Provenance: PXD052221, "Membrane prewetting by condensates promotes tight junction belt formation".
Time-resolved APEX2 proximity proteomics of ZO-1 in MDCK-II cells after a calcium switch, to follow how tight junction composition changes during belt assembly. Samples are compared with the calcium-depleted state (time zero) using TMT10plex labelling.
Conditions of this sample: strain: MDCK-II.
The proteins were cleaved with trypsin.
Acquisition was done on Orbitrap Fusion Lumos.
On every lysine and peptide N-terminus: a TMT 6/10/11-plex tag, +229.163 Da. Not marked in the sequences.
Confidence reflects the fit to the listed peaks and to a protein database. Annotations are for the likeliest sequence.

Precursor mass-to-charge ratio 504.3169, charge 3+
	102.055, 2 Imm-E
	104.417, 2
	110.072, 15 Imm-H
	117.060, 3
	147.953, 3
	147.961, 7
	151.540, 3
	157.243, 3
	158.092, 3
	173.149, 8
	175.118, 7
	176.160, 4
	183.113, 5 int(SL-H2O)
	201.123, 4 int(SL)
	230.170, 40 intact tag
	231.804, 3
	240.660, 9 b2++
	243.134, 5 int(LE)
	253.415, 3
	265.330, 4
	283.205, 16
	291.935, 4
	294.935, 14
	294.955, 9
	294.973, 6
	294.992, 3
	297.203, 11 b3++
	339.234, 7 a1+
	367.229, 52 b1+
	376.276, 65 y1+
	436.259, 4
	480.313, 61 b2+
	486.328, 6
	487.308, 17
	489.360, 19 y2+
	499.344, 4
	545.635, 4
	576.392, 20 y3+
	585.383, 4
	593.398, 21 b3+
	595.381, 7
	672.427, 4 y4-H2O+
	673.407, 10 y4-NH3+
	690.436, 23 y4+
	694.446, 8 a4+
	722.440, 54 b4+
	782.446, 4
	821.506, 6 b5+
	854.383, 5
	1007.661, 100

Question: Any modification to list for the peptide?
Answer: None to report.

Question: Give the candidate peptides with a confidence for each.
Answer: HLLEVNSLK - 99%

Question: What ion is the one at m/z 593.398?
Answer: The annotation at m/z 593.398 is b3+, which stands for the first 3 residues (HLL), charge 1+.

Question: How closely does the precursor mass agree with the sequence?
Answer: Error in ppm: +0.3 (calculated m/z 504.3168).

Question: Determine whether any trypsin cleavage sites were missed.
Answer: No.